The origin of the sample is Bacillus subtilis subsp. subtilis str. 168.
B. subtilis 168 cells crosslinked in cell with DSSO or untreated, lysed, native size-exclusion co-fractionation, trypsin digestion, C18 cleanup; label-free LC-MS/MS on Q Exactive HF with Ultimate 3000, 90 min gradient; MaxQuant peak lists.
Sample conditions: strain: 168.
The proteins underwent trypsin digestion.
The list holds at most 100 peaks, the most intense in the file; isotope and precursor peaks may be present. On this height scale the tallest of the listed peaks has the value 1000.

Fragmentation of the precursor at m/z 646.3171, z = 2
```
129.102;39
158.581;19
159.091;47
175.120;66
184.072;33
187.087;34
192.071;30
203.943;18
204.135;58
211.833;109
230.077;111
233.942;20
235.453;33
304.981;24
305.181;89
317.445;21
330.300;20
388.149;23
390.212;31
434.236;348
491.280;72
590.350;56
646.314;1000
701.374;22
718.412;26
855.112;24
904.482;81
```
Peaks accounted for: y2 +GK = 204.135; y3 +T = 305.181; y5 +SV = 491.280; y6 +V = 590.350; y7 +Q = 718.412; y8 +W = 904.482; b2 +ND = 230.077; b4 +GT = 388.149; y1-H2O = 129.102; y7-NH3 = 701.374; parent++ = 646.314; immonium W = 159.091
Peptide matches:
* NDGTWQVSVTGK (confidence 99%)
Modified residues: none; Calculated mass: 1290.6204 Da; Precursor mass error: -0.6 ppm; Intensity explained: 66%; Source protein: Uncharacterized membrane protein YvbJ (yvbJ, O32247); Organism: Bacillus subtilis; Order taken from the database: N1-D2, G3-T4, S8-V9, G11-K12